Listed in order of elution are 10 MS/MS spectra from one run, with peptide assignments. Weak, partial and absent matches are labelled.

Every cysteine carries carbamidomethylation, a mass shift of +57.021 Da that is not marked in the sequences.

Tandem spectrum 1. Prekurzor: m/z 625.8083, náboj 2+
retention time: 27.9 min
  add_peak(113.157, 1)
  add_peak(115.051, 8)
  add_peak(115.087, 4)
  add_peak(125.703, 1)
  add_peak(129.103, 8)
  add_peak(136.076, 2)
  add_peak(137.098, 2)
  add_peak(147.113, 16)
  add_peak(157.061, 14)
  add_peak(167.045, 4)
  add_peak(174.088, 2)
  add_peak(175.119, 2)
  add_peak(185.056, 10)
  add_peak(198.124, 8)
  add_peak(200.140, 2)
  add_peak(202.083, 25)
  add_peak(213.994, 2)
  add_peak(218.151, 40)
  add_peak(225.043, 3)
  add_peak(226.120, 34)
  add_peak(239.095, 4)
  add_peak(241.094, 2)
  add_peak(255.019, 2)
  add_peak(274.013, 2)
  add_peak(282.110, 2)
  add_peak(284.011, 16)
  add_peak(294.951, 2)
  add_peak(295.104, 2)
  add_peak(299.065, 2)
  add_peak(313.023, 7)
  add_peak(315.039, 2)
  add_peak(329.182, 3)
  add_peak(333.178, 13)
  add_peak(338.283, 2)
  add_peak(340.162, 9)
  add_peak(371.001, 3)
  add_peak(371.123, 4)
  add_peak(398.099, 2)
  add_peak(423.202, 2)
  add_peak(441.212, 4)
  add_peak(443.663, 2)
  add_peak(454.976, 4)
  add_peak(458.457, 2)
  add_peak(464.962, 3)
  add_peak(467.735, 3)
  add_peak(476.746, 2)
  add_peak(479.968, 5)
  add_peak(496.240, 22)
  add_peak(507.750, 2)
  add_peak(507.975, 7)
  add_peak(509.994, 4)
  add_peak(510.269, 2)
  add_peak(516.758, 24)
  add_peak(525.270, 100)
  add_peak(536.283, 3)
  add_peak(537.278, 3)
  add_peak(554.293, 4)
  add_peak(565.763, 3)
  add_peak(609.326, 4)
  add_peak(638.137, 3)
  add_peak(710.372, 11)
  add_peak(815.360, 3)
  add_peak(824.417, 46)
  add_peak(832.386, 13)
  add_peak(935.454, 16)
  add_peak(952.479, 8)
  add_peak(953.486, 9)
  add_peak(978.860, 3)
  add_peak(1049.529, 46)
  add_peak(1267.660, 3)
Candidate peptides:
1. SNPQNTIYDAK: almost certain
Share of listed intensity explained: 73%
Neutral mass: 1249.602 Da
Peak labels:
525.270 → y9++
1049.529 → y9
824.417 → y7
218.151 → y2
226.120 → int PQ
202.083 → b2
516.758 → y9-NH3++
496.240 → y4
935.454 → y8-NH3
147.113 → y1
333.178 → y3
710.372 → y6
185.056 → b2-NH3
340.162 → int NPQ
129.103 → y1-H2O
198.124 → int PQ-CO
952.479 → y8
554.293 → int PQNTI
609.326 → y5
441.212 → int PQNT
467.735 → y8-H2O++
329.182 → int NTI
174.088 → a2
282.110 → b3-NH3
476.746 → y8++
200.140 → y2-H2O
136.076 → immonium Y

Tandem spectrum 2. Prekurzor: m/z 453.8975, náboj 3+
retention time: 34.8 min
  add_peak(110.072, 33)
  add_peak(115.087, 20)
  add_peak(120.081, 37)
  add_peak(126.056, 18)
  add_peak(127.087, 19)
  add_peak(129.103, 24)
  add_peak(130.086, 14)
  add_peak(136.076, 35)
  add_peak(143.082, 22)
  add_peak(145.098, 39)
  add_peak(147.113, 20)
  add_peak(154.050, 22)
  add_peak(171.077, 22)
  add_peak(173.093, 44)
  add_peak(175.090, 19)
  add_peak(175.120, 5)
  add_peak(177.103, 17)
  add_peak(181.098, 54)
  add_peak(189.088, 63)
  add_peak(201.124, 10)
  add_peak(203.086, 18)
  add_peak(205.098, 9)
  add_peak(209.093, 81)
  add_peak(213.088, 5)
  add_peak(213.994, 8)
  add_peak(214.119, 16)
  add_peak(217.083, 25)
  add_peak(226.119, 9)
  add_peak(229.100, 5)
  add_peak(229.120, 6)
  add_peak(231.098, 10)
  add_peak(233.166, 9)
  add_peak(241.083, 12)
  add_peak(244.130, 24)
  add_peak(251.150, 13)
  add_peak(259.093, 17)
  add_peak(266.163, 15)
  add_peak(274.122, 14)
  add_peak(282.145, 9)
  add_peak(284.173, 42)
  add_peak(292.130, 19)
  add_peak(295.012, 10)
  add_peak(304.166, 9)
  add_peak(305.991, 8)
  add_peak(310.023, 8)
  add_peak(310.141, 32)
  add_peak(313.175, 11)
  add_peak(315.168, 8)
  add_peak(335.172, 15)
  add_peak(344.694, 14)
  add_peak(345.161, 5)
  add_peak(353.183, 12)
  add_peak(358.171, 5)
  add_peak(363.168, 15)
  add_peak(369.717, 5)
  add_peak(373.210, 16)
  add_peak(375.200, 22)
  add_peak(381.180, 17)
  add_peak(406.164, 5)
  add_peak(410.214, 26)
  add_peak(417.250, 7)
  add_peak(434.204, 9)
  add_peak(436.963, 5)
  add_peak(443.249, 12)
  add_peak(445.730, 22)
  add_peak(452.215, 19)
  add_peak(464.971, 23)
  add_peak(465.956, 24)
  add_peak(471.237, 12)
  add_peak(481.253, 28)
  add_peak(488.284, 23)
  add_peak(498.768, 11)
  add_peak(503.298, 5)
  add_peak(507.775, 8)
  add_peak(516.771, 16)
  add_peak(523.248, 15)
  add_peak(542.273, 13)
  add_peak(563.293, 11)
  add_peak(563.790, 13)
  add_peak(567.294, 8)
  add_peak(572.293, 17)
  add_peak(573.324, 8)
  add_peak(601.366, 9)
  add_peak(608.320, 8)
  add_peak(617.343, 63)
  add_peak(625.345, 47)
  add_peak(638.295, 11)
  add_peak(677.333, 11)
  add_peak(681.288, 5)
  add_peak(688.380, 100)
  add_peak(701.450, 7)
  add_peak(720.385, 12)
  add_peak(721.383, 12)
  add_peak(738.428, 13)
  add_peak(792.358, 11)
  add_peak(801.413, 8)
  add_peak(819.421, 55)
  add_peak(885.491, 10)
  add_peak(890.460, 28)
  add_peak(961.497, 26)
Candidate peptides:
1. EPTAAAMAYGLHK: almost certain
Share of listed intensity explained: 44%
Neutral mass: 1358.671 Da
Peak labels:
688.380 → y6
209.093 → b2-H2O
617.343 → y5
819.421 → y7
284.173 → y2
136.076 → immonium Y
110.072 → immonium H
310.141 → b3-H2O
890.460 → y8
481.253 → y9++
410.214 → y7++
961.497 → y9
129.103 → y1-H2O
244.130 → int TAA
445.730 → y8++
147.113 → y1
452.215 → b5-H2O
292.130 → int AYG
381.180 → b4-H2O
214.119 → int AAA
516.771 → y10++
266.163 → y2-H2O
523.248 → b6-H2O
130.086 → y1-NH3
274.122 → int AAM
344.694 → y6++
471.237 → int YGLH
226.119 → int TAA-H2O
567.294 → y11++
315.168 → int TAAA
345.161 → int AAAM

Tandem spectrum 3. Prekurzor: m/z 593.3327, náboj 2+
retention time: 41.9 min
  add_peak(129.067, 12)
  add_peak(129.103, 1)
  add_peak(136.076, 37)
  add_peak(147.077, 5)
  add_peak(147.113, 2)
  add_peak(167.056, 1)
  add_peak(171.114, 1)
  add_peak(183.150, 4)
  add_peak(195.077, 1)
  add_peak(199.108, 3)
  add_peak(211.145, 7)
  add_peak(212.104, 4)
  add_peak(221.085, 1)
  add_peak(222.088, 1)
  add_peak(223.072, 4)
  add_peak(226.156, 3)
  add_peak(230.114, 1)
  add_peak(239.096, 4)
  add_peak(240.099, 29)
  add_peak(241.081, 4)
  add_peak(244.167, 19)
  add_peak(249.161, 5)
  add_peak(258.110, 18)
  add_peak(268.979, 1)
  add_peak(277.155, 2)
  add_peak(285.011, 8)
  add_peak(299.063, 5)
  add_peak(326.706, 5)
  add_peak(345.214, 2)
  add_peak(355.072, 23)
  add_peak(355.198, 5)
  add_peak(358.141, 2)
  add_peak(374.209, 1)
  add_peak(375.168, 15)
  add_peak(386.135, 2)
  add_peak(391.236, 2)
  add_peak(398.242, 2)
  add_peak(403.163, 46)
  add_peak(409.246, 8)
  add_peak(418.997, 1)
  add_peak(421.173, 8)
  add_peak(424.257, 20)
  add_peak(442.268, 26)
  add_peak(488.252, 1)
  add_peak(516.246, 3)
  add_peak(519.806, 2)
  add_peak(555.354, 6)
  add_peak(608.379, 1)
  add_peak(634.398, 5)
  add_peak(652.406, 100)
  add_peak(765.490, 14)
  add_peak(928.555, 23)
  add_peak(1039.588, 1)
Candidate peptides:
1. Q[Deamidated]QYLPLPTPK: more likely than not
2. QQ[Deamidated]YLPLPTPK: less likely
Neutral mass: 1184.651 Da
Peak labels (top candidate):
652.406 → y6
403.163 → b3-H2O
136.076 → immonium Y
240.099 → b2-H2O
442.268 → y4
928.555 → y8
424.257 → y4-H2O
244.167 → y2
258.110 → b2
765.490 → y7
421.173 → b3
409.246 → int PLPT
211.145 → int LP
555.354 → y5
634.398 → y6-H2O
249.161 → int YL-CO
326.706 → y6++
241.081 → b2-NH3
183.150 → int LP-CO
199.108 → int PT
226.156 → y2-H2O
516.246 → b4-H2O
519.806 → y9-H2O++
345.214 → y3
277.155 → int YL
147.113 → y1
171.114 → int PT-CO
129.103 → y1-H2O
374.209 → int YLP
230.114 → a2
1039.588 → y9-NH3

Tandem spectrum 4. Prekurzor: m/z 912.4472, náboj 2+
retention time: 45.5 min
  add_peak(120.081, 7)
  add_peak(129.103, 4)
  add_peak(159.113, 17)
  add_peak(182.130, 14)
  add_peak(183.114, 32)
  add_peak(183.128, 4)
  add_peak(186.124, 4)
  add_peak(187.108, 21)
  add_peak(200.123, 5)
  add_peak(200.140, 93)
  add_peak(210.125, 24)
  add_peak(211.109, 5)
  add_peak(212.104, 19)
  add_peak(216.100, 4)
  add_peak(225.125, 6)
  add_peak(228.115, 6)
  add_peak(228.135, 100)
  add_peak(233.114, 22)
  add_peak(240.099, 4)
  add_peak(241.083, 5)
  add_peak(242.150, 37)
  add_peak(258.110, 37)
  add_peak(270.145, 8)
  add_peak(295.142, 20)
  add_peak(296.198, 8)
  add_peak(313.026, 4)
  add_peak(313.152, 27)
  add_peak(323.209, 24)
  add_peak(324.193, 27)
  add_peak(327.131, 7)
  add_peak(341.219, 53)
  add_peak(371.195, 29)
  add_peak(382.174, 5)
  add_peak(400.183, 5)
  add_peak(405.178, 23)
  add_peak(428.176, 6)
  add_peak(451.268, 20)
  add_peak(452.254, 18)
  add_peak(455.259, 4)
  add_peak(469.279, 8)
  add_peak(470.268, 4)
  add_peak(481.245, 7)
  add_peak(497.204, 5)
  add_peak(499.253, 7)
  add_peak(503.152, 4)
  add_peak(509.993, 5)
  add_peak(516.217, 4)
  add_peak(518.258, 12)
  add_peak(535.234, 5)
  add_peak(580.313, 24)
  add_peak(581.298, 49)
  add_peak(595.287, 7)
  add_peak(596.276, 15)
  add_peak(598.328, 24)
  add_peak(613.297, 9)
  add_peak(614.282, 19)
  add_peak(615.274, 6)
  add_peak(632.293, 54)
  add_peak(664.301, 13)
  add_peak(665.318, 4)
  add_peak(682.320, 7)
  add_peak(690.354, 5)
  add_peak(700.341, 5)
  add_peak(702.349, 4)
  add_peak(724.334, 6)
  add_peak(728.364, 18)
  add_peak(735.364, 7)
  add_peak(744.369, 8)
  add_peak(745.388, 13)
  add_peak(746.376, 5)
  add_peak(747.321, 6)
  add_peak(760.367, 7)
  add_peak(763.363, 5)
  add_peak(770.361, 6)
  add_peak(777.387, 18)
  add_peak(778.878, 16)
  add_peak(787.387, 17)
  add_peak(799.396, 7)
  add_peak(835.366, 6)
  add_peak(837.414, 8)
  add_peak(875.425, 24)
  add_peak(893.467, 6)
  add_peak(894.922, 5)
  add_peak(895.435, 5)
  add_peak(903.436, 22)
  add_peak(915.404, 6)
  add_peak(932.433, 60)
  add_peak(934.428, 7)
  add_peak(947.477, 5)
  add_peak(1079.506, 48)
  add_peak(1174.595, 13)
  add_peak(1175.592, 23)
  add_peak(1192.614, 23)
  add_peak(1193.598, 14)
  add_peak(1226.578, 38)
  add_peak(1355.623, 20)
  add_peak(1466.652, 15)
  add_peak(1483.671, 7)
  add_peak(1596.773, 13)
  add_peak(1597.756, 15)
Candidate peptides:
1. QVIQEFFGKDPNTSVD: almost certain
Share of listed intensity explained: 77%
Neutral mass: 1822.880 Da
Peak labels:
228.135 → b2
200.140 → a2
932.433 → y9
632.293 → y6
341.219 → b3
581.298 → b5-NH3
1079.506 → y10
1226.578 → y11
258.110 → int QE
242.150 → int IQ
371.195 → int IQE
324.193 → b3-NH3
313.152 → int PNT
323.209 → b3-H2O
210.125 → b2-H2O
598.328 → b5
875.425 → y8
580.313 → b5-H2O
405.178 → int QEF
1192.614 → b10
1175.592 → b10-NH3
233.114 → y2
903.436 → precursor-H2O++
187.108 → int SV
1355.623 → y12
451.268 → b4-H2O
295.142 → int PNT-H2O
212.104 → int PN
614.282 → y6-H2O
728.364 → b6-NH3
452.254 → b4-NH3
159.113 → int SV-CO
787.387 → b14-H2O++
1466.652 → y13-NH3
1596.773 → y14
745.388 → b6
1174.595 → b10-H2O
744.369 → b13-NH3++
837.414 → b15-NH3++
469.279 → b4
120.081 → immonium F
1483.671 → y13
327.131 → int DPN
499.253 → int PNTSV
615.274 → y6-NH3
747.321 → y7
915.404 → y9-NH3
211.109 → b2-NH3
535.234 → y5
400.183 → int PNTS
240.099 → int QE-H2O
216.100 → int NT
186.124 → int GK
702.349 → b12++

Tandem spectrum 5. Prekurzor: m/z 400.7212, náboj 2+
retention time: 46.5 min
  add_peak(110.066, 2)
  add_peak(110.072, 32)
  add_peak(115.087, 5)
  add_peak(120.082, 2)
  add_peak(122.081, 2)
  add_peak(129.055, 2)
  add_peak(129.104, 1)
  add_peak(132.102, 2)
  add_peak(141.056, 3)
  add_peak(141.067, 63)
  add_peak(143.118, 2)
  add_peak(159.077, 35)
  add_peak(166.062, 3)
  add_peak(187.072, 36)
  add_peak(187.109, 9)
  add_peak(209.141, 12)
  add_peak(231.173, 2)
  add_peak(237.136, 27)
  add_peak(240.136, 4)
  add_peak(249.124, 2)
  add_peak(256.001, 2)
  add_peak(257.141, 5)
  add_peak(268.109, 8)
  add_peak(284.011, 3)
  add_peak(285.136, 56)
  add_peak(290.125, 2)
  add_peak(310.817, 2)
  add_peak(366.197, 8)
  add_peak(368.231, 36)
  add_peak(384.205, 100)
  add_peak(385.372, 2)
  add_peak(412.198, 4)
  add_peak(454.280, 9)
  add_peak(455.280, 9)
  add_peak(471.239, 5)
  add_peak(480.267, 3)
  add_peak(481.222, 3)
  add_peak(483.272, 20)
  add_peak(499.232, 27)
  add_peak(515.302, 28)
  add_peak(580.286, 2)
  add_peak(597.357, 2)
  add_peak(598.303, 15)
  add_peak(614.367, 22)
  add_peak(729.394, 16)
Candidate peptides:
1. ADVFHVL: almost certain
Share of listed intensity explained: 57%
Neutral mass: 799.428 Da
Peak labels:
384.205 → int VFH
187.072 → b2
368.231 → y3
159.077 → a2
110.072 → immonium H
515.302 → y4
499.232 → int DVFH
614.367 → y5
483.272 → int VFHV
729.394 → y6
132.102 → y1
231.173 → y2
120.082 → immonium F

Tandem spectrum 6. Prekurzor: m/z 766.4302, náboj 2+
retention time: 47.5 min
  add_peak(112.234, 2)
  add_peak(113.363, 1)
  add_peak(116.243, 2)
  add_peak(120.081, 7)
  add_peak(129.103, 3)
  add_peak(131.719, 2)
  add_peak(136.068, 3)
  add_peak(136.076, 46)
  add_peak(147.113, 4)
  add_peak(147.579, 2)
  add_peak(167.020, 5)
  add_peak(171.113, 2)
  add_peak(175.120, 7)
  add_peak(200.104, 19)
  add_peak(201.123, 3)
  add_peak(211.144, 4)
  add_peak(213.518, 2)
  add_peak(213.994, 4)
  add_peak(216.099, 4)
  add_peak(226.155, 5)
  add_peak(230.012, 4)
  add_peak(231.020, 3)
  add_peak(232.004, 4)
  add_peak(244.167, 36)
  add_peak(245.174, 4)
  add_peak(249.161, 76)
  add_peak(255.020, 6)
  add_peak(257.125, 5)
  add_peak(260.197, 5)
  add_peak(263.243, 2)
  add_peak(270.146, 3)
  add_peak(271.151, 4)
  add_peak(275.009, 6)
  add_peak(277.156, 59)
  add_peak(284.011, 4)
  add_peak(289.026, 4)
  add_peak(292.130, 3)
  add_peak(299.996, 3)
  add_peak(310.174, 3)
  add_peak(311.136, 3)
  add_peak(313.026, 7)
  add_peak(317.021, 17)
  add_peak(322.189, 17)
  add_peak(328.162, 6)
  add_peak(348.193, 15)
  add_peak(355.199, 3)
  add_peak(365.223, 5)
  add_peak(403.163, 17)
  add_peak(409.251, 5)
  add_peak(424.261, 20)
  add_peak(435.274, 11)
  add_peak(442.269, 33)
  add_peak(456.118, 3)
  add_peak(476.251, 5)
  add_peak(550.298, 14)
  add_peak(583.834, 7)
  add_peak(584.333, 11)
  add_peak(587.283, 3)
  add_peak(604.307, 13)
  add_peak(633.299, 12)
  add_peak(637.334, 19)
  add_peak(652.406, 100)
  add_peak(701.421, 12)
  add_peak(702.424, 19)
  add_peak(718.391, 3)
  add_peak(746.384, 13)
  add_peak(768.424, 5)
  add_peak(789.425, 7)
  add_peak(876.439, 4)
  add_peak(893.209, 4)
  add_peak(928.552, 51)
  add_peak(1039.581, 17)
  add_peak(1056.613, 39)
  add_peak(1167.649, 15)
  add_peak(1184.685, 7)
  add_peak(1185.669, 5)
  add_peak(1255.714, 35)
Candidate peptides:
1. YLAQQYLPLPTPK: almost certain
Share of listed intensity explained: 67%
Neutral mass: 1530.846 Da
Peak labels:
652.406 → y6
249.161 → a2
277.156 → b2
928.552 → y8
136.076 → immonium Y
1056.613 → y9
244.167 → y2
1255.714 → y11
442.269 → y4
424.261 → y4-H2O
200.104 → int AQ
1039.581 → y9-NH3
1167.649 → y10-NH3
348.193 → b3
604.307 → b5
584.333 → y10-NH3++
583.834 → y10-H2O++
328.162 → int AQQ
257.125 → int QQ
226.155 → y2-H2O
476.251 → b4
211.144 → int LP
147.113 → y1
587.283 → b5-NH3
129.103 → y1-H2O
292.130 → int QY

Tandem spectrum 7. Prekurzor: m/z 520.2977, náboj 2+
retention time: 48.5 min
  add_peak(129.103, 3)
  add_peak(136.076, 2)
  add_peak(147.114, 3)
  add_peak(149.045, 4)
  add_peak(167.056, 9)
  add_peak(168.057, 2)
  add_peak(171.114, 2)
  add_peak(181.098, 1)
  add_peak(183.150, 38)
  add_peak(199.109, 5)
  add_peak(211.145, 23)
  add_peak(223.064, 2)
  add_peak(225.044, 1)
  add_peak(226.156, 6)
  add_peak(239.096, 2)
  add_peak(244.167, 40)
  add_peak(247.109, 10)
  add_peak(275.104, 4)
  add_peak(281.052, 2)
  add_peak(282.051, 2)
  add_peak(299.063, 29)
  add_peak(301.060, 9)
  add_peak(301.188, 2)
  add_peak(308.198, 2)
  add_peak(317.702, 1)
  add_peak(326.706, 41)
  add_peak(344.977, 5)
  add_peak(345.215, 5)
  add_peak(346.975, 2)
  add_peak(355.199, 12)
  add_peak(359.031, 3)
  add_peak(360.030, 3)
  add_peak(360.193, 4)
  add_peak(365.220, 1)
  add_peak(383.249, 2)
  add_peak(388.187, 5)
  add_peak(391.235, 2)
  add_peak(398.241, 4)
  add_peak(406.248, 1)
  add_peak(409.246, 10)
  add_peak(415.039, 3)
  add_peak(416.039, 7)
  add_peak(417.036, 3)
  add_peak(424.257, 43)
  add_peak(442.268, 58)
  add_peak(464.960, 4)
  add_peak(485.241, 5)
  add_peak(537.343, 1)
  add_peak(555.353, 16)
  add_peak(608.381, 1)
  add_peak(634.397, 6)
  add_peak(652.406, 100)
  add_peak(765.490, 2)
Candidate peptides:
1. [Gln->pyro-Glu]-QYLPLPTPK: almost certain
Share of listed intensity explained: 79%
Neutral mass: 1038.581 Da
Peak labels:
652.406 → y6
442.268 → y4
424.257 → y4-H2O
326.706 → y6++
244.167 → y2
183.150 → int LP-CO
211.145 → int LP
555.353 → y5
247.109 → a2
409.246 → int PLPT
226.156 → y2-H2O
634.397 → y6-H2O
388.187 → b3
199.109 → int PT
345.215 → y3
485.241 → b4
275.104 → b2
360.193 → a3
129.103 → y1-H2O
147.114 → y1
383.249 → y7++
765.490 → y7
171.114 → int PT-CO
136.076 → immonium Y
308.198 → int PLP
181.098 → int PT-H2O
537.343 → y5-H2O
317.702 → y6-H2O++

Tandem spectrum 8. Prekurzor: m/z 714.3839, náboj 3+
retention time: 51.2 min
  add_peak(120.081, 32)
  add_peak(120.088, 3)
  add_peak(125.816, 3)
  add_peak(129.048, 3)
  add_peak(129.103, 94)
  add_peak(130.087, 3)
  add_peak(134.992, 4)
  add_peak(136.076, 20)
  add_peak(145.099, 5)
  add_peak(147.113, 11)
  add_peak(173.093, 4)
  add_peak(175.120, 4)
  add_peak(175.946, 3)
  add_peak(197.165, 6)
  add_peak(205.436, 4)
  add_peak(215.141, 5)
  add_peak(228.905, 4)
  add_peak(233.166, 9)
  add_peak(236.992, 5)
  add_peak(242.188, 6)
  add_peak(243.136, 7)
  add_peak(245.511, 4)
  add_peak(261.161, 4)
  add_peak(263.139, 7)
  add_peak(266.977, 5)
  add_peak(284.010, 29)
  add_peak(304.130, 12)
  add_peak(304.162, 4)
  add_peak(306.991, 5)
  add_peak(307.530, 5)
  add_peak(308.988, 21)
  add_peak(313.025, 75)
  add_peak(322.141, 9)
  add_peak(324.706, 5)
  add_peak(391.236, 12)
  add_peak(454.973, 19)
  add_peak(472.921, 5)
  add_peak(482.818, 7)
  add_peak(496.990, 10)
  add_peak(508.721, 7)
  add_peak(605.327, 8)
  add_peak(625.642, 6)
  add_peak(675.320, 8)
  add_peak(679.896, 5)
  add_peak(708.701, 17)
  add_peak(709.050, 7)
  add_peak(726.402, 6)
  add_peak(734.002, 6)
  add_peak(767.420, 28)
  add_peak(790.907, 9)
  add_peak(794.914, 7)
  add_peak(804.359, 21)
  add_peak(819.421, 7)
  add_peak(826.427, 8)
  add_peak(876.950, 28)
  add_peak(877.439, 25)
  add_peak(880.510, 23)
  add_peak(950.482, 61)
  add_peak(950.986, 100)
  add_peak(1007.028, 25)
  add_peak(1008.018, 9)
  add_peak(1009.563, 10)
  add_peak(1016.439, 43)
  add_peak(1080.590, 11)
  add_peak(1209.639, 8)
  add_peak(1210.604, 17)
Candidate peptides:
1. KIFTAEELEAEIGRYPFK: almost certain
Share of listed intensity explained: 51%
Neutral mass: 2140.130 Da
Peak labels:
950.986 → y16++ 13C
129.103 → y1-H2O
950.482 → y16++
120.081 → immonium F
767.420 → y6
876.950 → y15++
1007.028 → y17++
880.510 → y7
136.076 → immonium Y
391.236 → y3
1080.590 → y9
147.113 → y1
1009.563 → y8
790.907 → y13++
1209.639 → y10
605.327 → y10++
826.427 → y14++
819.421 → b7
242.188 → b2
130.087 → y1-NH3

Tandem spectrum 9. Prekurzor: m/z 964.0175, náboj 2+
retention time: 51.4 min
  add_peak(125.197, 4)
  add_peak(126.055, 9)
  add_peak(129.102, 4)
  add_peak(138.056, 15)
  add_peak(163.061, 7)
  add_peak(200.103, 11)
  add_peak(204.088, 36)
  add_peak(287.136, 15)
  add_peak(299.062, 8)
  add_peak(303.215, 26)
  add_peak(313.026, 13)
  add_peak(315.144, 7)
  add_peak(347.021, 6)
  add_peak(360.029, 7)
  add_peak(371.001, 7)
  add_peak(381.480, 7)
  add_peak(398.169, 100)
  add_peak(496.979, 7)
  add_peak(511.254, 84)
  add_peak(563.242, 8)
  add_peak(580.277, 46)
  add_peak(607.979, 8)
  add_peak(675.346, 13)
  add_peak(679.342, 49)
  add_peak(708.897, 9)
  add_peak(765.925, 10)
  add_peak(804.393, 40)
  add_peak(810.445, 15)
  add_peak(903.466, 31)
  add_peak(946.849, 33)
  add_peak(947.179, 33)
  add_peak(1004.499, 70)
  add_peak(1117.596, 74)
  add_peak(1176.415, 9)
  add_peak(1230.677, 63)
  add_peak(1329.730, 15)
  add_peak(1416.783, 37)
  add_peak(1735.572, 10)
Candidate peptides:
1. [Gln->pyro-Glu]-QSAQLSVLLTVEEQDRK: almost certain
Share of listed intensity explained: 74%
Neutral mass: 1926.020 Da
Peak labels:
398.169 → b4
511.254 → b5
1117.596 → y9
1004.499 → y8
1230.677 → y10
679.342 → b7-H2O
580.277 → b6-H2O
804.393 → y6
1416.783 → y12
903.466 → y7
303.215 → y2
1329.730 → y11
287.136 → int SAQ
810.445 → b8
675.346 → y5
200.103 → int AQ
708.897 → y12++
129.102 → y1-H2O

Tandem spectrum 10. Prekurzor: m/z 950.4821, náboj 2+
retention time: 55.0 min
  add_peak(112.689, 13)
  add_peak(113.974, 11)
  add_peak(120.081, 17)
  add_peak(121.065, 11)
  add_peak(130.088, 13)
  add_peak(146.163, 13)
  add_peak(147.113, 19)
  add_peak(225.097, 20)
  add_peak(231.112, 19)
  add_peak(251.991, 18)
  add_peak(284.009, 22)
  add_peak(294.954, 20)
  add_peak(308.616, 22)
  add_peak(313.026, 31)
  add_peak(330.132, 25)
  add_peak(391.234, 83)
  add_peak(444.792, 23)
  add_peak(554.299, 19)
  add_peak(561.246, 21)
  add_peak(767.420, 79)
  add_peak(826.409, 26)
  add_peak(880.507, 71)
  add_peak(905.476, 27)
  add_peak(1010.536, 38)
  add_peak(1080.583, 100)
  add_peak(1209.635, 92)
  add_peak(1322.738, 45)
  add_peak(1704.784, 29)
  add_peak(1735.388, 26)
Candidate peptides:
1. FTAEELEAEIGRYPFK: almost certain
Share of listed intensity explained: 56%
Neutral mass: 1898.950 Da
Peak labels:
1080.583 → y9
1209.635 → y10
391.234 → y3
767.420 → y6
880.507 → y7
330.132 → int AEE
147.113 → y1
231.112 → b2-H2O
554.299 → y4
120.081 → immonium F
130.088 → y1-NH3

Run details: This one is from Homo sapiens. MS/MS fragmentation: HCD.